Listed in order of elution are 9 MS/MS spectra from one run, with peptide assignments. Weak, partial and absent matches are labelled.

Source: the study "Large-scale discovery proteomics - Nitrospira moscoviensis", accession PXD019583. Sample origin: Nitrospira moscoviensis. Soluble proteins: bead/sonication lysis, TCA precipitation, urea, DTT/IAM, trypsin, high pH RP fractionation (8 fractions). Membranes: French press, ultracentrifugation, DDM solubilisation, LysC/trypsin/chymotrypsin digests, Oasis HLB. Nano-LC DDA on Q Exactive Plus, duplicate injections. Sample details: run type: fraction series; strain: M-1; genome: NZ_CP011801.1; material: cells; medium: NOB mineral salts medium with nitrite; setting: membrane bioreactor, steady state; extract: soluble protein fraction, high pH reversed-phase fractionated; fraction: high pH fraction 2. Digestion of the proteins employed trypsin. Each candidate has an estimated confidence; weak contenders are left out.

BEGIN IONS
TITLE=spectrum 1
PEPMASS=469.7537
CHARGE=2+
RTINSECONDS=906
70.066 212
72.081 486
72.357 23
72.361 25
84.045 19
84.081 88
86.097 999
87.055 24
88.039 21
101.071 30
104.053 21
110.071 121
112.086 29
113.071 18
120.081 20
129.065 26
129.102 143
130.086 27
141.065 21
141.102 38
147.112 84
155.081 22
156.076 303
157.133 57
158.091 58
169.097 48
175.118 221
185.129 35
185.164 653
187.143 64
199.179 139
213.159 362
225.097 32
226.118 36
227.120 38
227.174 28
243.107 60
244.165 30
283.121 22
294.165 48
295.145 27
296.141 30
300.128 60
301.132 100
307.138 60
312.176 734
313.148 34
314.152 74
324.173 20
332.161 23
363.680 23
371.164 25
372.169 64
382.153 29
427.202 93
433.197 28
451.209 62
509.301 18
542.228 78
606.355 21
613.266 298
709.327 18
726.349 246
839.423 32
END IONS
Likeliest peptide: VLIADDHR
Probability correct: 99%
Explained intensity: 69% | Bonds covered: 6 of 7 | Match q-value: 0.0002
Assigned peaks: 175.118 y1, 312.176 y2, 427.202 y3, 542.228 y4, 613.266 y5, 307.138 y5++, 726.349 y6, 363.680 y6++, 213.159 b2, 158.091 y1-NH3, 294.165 y2-H2O, 709.327 y6-NH3, 185.164 a2, 157.133 int. IA-CO, 185.129 int. IA, 199.179 int. LI-CO, 227.174 int. LI, 72.081 Imm-V, 86.097 Imm-L/I, 88.039 Imm-D, 110.071 Imm-H, 112.086 Imm-R-NH3

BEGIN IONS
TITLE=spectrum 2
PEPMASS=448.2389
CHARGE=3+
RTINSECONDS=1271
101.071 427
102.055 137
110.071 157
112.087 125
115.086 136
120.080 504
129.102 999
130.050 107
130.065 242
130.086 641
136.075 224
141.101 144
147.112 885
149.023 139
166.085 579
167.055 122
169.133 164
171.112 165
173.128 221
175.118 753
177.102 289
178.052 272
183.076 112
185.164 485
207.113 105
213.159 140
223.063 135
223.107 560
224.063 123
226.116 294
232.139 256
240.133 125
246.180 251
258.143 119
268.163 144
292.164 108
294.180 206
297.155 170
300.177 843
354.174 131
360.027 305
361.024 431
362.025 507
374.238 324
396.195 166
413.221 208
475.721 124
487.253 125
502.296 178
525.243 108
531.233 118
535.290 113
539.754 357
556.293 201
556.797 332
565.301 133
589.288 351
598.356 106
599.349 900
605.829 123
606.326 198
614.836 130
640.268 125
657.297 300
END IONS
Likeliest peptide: QRGAEDAQQLVK
Probability correct: 90%
Explained intensity: 26% | Bonds covered: 4 of 11 | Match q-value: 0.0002
Assigned peaks: 147.112 y1, 246.180 y2, 413.221 b4, 207.113 b4++, 657.297 b6, 129.102 y1-H2O, 130.086 y1-NH3, 598.356 y5-NH3, 396.195 b4-NH3, 525.243 b5-NH3, 640.268 b6-NH3, 101.071 a1, 102.055 Imm-E, 112.087 Imm-R-NH3

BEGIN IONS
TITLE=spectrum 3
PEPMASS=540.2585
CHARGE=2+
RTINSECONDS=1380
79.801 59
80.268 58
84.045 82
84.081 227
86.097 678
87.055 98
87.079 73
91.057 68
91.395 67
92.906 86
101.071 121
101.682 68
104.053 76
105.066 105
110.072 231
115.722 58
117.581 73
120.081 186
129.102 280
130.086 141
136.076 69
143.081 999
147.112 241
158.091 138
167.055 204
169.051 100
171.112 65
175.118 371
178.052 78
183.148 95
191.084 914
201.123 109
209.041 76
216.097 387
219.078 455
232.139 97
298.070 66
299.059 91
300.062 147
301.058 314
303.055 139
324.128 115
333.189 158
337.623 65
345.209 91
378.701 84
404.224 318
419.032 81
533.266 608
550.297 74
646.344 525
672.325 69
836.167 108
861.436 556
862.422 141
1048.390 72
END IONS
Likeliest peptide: SMSQIEATGR
Probability correct: 99%
Explained intensity: 50% | Bonds covered: 7 of 9 | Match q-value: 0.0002
Assigned peaks: 175.118 y1, 232.139 y2, 333.189 y3, 404.224 y4, 533.266 y5, 646.344 y6, 861.436 y8, 219.078 b2, 158.091 y1-NH3, 378.701 y7-H2O++, 191.084 a2, 216.097 int. SQ, 84.045 Imm-E-H2O, 86.097 Imm-L/I, 101.071 Imm-Q, 104.053 Imm-M

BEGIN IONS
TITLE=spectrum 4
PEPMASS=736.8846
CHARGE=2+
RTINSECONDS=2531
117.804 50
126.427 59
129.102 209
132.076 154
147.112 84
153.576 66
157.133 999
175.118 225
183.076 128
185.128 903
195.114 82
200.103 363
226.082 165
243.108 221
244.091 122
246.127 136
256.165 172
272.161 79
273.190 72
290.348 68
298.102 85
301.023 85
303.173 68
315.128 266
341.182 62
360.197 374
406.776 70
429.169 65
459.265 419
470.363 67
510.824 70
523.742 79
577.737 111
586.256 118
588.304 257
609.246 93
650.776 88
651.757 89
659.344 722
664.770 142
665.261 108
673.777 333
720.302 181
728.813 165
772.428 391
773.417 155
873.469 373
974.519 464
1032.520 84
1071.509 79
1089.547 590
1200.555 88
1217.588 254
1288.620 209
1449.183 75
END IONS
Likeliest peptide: AIAQDTTIAEVGQR
Probability correct: 99%
Explained intensity: 60% | Bonds covered: 12 of 13 | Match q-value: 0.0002
Assigned peaks: 175.118 y1, 303.173 y2, 360.197 y3, 459.265 y4, 588.304 y5, 659.344 y6, 772.428 y7, 873.469 y8, 974.519 y9, 1089.547 y10, 185.128 b2, 256.165 b3, 157.133 a2, 200.103 int. AQ, 244.091 int. QD, 315.128 int. AQD

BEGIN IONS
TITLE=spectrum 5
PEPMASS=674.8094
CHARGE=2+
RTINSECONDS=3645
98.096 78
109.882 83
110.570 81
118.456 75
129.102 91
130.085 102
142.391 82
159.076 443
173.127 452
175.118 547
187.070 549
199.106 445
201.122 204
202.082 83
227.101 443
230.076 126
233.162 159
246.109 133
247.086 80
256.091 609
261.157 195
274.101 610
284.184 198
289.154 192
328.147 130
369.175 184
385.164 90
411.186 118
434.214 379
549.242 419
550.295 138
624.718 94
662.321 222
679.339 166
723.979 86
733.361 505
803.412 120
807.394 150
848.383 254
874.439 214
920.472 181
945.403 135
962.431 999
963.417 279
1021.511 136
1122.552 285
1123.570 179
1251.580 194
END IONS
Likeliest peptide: DASINDAIDQMR
Probability correct: 99%
Explained intensity: 58% | Bonds covered: 9 of 11 | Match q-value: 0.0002
Assigned peaks: 175.118 y1, 434.214 y3, 549.242 y4, 662.321 y5, 733.361 y6, 848.383 y7, 962.431 y8, 187.070 b2, 274.101 b3, 945.403 y8-NH3, 256.091 b3-H2O, 369.175 b4-H2O, 159.076 a2, 246.109 a3, 173.127 int. SI-CO, 201.122 int. SI, 202.082 int. ND-CO, 230.076 int. ND
Apparently also in the isolation window: PETTLQEFVER (2+), giving 227.101 b2, 328.147 b3, 550.295 y4, 679.339 y5, 807.394 y6, 920.472 y7

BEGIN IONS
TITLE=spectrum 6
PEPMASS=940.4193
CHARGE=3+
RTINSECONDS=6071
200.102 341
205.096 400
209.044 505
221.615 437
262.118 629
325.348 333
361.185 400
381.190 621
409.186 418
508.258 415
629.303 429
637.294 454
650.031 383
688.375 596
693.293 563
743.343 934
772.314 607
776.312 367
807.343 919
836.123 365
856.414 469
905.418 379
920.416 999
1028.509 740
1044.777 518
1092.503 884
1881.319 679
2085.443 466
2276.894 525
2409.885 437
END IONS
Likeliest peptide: GFGFVEMSSDSEAQAAITALNGAEM[Oxidation]GGR
Probability correct: 90%
Explained intensity: 49% | Bonds covered: 9 of 27 | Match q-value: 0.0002
Assigned peaks: 693.293 y7, 807.343 y8, 920.416 y9, 1092.503 y11, 205.096 b2, 262.118 b3, 409.186 b4, 508.258 b5, 637.294 b6, 743.343 y8-CH4SO, 1028.509 y11-CH4SO, 381.190 a4

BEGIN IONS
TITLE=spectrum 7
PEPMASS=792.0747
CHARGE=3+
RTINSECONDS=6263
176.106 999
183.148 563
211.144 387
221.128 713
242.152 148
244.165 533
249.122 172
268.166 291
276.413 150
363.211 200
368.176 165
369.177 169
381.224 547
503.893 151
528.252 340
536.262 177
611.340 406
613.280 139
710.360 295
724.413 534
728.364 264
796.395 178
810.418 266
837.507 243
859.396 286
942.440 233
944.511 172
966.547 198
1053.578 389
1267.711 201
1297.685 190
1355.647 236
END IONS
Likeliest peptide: FTPLGMETVMTLSEILMVHPK
Probability correct: 90%
Explained intensity: 62% | Bonds covered: 9 of 20 | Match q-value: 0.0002
Assigned peaks: 244.165 y2, 381.224 y3, 611.340 y5, 724.413 y6, 837.507 y7, 966.547 y8, 1053.578 y9, 1267.711 y11, 249.122 b2, 363.211 y3-H2O, 859.396 b8-H2O, 221.128 a2, 183.148 int. PL-CO, 211.144 int. PL, 268.166 int. PLG, 368.176 int. MVH, 528.252 int. PLGME

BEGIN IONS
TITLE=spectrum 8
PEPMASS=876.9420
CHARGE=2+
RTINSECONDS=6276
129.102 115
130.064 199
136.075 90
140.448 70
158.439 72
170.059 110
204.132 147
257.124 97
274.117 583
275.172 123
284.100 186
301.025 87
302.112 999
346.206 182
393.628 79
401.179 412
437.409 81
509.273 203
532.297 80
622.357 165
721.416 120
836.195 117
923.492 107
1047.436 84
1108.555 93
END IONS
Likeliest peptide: DWVLMNAAMVLYAAGK
Probability correct: 99%
Explained intensity: 79% | Bonds covered: 10 of 15 | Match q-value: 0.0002
Assigned peaks: 204.132 y2, 275.172 y3, 346.206 y4, 509.273 y5, 622.357 y6, 721.416 y7, 923.492 y9, 1108.555 y11, 302.112 b2, 401.179 b3, 129.102 y1-H2O, 284.100 b2-H2O, 274.117 a2, 257.124 int. NAA, 136.075 Imm-Y

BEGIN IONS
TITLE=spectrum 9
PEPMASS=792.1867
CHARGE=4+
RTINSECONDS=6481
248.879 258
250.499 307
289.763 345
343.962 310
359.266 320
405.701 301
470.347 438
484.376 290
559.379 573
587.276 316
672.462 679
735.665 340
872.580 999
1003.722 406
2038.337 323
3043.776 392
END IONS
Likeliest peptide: VVSGWPEILSAAAQQLSAEEQVSLLTVLVK
Probability correct: 60%
Assigned peaks: 359.266 y3, 559.379 y5, 672.462 y6, 872.580 y8